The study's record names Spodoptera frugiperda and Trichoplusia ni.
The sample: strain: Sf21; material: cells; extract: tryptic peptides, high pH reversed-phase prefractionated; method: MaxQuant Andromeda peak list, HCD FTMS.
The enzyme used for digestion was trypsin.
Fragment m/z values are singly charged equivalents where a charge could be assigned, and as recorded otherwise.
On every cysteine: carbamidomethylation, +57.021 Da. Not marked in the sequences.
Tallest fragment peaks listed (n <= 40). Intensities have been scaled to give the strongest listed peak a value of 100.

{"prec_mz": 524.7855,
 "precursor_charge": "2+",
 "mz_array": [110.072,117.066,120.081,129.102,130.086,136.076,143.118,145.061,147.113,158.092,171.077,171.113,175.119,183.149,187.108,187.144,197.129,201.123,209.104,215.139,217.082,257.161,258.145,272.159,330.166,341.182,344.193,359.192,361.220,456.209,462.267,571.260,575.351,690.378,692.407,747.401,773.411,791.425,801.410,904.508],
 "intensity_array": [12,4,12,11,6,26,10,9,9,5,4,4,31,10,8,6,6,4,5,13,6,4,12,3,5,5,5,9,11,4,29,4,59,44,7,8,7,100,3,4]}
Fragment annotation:
175.119 → y1
361.220 → y3
462.267 → y4
575.351 → y5
690.378 → y6
791.425 → y7
904.508 → y8
145.061 → b2
258.145 → b3
359.192 → b4
158.092 → y1-NH3
257.161 → y2-NH3
344.193 → y3-NH3
773.411 → y7-H2O
341.182 → b4-H2O
456.209 → b5-H2O
117.066 → a2
143.118 → internal-GI-CO
171.113 → internal-GI
187.108 → internal-SV
187.144 → internal-IT-CO
197.129 → internal-IT-H2O
215.139 → internal-IT
217.082 → internal-TD
272.159 → internal-GIT
330.166 → internal-ITD
Candidates:
  SGITDLTSVR | firm, 99%
Modified residues: none
Molecular formula: C43H77N13O17
Monoisotopic mass: 1047.5560 Da
Cleavages seen: 7 of 9
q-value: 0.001
Residues whose order the peaks leave open: S1-G2, S8-V9